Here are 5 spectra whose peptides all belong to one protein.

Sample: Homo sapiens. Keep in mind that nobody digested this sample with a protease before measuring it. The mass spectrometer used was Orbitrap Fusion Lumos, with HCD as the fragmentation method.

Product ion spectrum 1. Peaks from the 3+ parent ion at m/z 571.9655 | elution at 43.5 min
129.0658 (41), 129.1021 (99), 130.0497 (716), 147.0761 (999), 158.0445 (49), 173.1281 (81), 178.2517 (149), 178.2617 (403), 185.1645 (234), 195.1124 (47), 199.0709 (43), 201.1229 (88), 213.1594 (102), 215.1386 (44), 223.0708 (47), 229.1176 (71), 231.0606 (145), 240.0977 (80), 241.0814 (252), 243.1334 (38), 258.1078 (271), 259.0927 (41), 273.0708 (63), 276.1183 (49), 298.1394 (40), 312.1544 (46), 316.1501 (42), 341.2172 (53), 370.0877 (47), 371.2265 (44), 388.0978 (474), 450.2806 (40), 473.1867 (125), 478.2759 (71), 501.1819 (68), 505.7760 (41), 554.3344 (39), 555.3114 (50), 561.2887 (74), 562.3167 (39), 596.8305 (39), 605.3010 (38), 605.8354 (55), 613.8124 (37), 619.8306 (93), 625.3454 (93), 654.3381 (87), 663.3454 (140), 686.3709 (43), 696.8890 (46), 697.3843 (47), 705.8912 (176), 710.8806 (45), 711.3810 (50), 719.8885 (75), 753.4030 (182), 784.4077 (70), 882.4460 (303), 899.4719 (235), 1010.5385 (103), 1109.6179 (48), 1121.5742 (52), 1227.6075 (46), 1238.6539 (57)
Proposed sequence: VIQHFQEKVESLEQ 99%
Matched peaks: 147.0761 [y1], 276.1183 [y2], 213.1594 [b2], 341.2172 [b3], 478.2759 [b4], 625.3454 [b5], 753.4030 [b6], 882.4460 [b7], 1010.5385 [b8], 505.7760 [b8²⁺], 1109.6179 [b9], 555.3114 [b9²⁺], 1238.6539 [b10], 619.8306 [b10²⁺], 663.3454 [b11²⁺], 719.8885 [b12²⁺], 784.4077 [b13²⁺], 129.0658 [y1-H2O], 130.0497 [y1-NH3], 258.1078 [y2-H2O], 259.0927 [y2-NH3], 654.3381 [b11-H2O²⁺], 710.8806 [b12-H2O²⁺], 711.3810 [b12-NH3²⁺], 185.1645 [a2], 450.2806 [a4], 173.1281 [internal SL-CO], 201.1229 [internal SL], 215.1386 [internal LE-CO], 229.1176 [internal VE], 243.1334 [internal LE], 298.1394 [internal VES-H2O], 316.1501 [internal VES]

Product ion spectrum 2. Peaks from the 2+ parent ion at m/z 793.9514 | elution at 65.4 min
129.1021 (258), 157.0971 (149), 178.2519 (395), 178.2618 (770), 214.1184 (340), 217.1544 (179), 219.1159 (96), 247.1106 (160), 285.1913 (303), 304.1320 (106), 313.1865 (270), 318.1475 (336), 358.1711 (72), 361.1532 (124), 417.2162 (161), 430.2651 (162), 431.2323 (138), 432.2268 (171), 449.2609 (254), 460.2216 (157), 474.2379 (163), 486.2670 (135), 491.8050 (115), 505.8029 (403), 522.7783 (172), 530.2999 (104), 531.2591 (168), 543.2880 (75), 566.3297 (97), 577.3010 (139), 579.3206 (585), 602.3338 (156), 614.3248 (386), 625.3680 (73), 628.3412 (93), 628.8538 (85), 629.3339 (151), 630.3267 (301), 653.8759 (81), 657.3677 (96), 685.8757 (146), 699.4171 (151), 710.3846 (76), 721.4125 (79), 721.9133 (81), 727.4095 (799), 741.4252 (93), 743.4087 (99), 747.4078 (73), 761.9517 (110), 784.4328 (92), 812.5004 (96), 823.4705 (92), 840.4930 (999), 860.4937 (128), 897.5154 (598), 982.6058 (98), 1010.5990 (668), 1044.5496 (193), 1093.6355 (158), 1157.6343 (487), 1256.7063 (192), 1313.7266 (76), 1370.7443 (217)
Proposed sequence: VGSNKGAIIGLM(+15.99)VGGVV 99%
Matched peaks: 217.1544 [y2], 430.2651 [y5], 577.3010 [y6], 747.4078 [y8], 860.4937 [y9], 157.0971 [b2], 358.1711 [b4], 486.2670 [b5], 543.2880 [b6], 614.3248 [b7], 727.4095 [b8], 840.4930 [b9], 897.5154 [b10], 449.2609 [b10²⁺], 1010.5990 [b11], 505.8029 [b11²⁺], 1157.6343 [b12], 579.3206 [b12²⁺], 1256.7063 [b13], 628.8538 [b13²⁺], 1313.7266 [b14], 657.3677 [b14²⁺], 1370.7443 [b15], 685.8757 [b15²⁺], 313.1865 [y4-H2O], 710.3846 [b8-NH3], 823.4705 [b9-NH3], 1093.6355 [b12-CH4SO], 129.1021 [a2], 699.4171 [a8], 812.5004 [a9], 982.6058 [a11], 761.9517 [precursor-CH4SO²⁺], 214.1184 [internal VGG], 219.1159 [internal M(+15.99)V-CO], 247.1106 [internal M(+15.99)V], 304.1320 [internal M(+15.99)VG], 318.1475 [internal GLM(+15.99)], 361.1532 [internal M(+15.99)VGG], 417.2162 [internal GLM(+15.99)V], 431.2323 [internal IGLM(+15.99)]

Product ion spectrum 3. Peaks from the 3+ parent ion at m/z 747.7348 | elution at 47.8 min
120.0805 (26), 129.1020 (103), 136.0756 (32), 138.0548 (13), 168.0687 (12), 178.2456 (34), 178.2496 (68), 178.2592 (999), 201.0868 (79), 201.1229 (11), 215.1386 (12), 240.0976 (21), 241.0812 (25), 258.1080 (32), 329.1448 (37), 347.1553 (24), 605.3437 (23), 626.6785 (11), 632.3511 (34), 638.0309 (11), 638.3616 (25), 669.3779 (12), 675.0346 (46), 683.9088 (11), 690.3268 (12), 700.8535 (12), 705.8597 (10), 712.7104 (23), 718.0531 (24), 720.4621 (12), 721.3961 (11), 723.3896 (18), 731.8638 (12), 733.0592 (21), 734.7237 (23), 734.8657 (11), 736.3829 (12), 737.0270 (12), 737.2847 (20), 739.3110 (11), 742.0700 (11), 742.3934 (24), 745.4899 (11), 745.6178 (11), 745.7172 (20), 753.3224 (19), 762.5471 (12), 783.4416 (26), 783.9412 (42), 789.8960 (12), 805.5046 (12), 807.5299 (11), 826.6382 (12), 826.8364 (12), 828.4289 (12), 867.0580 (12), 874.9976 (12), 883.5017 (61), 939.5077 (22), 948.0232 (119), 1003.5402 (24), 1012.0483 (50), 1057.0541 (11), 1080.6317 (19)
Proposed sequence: KKAVIQHFQEKVESLEQEA 99%
Matched peaks: 347.1553 [y3], 1057.0541 [y18²⁺], 129.1020 [b2²⁺], 805.5046 [b7], 1080.6317 [b9], 605.3437 [b10²⁺], 669.3779 [b11²⁺], 783.4416 [b13²⁺], 883.5017 [b15²⁺], 948.0232 [b16²⁺], 1012.0483 [b17²⁺], 201.0868 [y2-H2O], 329.1448 [y3-H2O], 874.9976 [b15-NH3²⁺], 939.5077 [b16-NH3²⁺], 1003.5402 [b17-NH3²⁺], 742.0700 [precursor-NH3³⁺], 120.0805 [imm. F], 783.9412 [b13²⁺ 13C]

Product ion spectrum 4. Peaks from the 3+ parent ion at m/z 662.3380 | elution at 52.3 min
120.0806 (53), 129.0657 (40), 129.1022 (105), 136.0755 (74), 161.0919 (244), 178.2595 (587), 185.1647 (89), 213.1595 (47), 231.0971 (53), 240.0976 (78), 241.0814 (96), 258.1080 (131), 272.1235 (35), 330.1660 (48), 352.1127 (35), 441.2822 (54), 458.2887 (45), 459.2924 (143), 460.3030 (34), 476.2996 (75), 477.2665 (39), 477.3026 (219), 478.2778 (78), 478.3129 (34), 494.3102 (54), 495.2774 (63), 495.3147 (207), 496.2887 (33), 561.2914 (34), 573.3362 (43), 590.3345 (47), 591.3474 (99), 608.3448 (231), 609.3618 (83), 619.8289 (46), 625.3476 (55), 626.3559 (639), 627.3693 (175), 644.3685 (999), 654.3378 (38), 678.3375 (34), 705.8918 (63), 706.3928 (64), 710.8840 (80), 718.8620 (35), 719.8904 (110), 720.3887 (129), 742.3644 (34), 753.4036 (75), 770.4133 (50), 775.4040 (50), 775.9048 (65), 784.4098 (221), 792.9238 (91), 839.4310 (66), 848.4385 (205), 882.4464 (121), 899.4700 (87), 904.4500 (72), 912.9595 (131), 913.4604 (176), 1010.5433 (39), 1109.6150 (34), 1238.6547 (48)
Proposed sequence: VIQHFQEKVESLEQEAA 99%
Matched peaks: 161.0919 [y2], 213.1595 [b2], 478.2778 [b4], 625.3476 [b5], 753.4036 [b6], 882.4464 [b7], 1010.5433 [b8], 1109.6150 [b9], 1238.6547 [b10], 619.8289 [b10²⁺], 719.8904 [b12²⁺], 784.4098 [b13²⁺], 848.4385 [b14²⁺], 912.9595 [b15²⁺], 272.1235 [y3-H2O], 654.3378 [b11-H2O²⁺], 710.8840 [b12-H2O²⁺], 775.4040 [b13-H2O²⁺], 839.4310 [b14-H2O²⁺], 904.4500 [b15-NH3²⁺], 185.1647 [a2], 330.1660 [internal ESL], 120.0806 [imm. F], 720.3887 [b12²⁺ 13C], 775.9048 [b13-H2O²⁺ 13C], 913.4604 [b15²⁺ 13C]

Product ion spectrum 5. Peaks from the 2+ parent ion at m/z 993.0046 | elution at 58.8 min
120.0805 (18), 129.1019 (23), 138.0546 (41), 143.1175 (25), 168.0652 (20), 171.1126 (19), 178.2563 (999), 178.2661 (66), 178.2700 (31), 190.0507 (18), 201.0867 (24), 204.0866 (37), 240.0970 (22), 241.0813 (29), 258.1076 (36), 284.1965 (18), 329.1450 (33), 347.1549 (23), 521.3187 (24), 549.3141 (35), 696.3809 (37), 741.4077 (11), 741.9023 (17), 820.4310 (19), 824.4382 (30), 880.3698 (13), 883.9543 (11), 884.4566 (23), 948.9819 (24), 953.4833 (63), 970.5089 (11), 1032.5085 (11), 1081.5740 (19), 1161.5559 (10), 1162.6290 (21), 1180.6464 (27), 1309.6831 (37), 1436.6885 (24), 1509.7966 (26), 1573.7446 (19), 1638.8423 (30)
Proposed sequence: AVIQHFQEKVESLEQEA 99%
Matched peaks: 347.1549 [y3], 1032.5085 [y9], 1161.5559 [y10], 1436.6885 [y12], 1573.7446 [y13], 171.1126 [b2], 284.1965 [b3], 549.3141 [b5], 696.3809 [b6], 824.4382 [b7], 953.4833 [b8], 1081.5740 [b9], 1180.6464 [b10], 1309.6831 [b11], 1509.7966 [b13], 1638.8423 [b14], 883.9543 [b15²⁺], 201.0867 [y2-H2O], 329.1450 [y3-H2O], 1162.6290 [b10-H2O], 143.1175 [a2], 521.3187 [a5], 120.0805 [imm. F]

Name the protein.
Amyloid-beta precursor protein (APP, P05067).

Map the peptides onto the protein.
KKAVIQHFQEKVESLEQEA (428-446), AVIQHFQEKVESLEQEA (430-446), VIQHFQEKVESLEQ (431-444), VIQHFQEKVESLEQEAA (431-447), VGSNKGAIIGLMVGGVV (695-711).

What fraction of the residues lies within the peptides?
Sequence coverage is 5% (37 of 770 residues).